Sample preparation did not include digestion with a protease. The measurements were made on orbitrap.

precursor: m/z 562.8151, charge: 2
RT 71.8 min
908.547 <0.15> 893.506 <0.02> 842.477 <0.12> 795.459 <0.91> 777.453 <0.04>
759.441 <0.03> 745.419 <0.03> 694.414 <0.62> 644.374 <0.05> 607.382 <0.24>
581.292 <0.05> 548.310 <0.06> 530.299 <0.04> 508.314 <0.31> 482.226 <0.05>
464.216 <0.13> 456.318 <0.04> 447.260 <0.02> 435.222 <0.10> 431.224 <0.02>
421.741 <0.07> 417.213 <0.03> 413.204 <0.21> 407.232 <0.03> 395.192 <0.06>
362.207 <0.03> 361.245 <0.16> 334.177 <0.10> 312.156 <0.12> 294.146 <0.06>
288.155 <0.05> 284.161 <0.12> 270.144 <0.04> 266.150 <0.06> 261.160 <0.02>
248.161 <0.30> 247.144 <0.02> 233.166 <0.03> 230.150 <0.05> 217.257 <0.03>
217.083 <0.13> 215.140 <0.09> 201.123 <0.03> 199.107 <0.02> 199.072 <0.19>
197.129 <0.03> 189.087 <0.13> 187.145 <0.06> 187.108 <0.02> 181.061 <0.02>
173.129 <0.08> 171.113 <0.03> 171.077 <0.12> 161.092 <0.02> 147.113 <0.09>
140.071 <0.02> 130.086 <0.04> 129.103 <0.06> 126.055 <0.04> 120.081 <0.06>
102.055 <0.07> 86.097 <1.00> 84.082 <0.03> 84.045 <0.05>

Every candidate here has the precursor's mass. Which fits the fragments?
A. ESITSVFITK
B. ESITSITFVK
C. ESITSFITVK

Candidate A.

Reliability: confident, 99%
Assigned peaks: 84.045 (E-H2O immonium); 84.082 (K-NH3 immonium); 86.097 (L/I immonium); 102.055 (a1); 120.081 (F immonium); 129.103 (y1-H2O); 130.086 (y1-NH3); 147.113 (y1); 173.129 (int. SI-CO); 187.108 (int. SV); 187.145 (int. IT-CO); 189.087 (a2); 197.129 (int. IT-H2O); 199.072 (b2-H2O); 201.123 (int. SI); 215.140 (int. IT); 217.083 (b2); 230.150 (y2-H2O); 233.166 (int. FI-CO); 247.144 (int. VF); 248.161 (y2); 261.160 (int. FI); 270.144 (int. TSV-H2O); 288.155 (int. TSV); 312.156 (b3-H2O); 334.177 (int. SVF); 361.245 (y3); 362.207 (int. FIT); 413.204 (b4-H2O); 435.222 (int. TSVF); 447.260 (int. SVFI); 508.314 (y4); 607.382 (y5); 694.414 (y6); 777.453 (y7-H2O); 795.459 (y7); 908.547 (y8)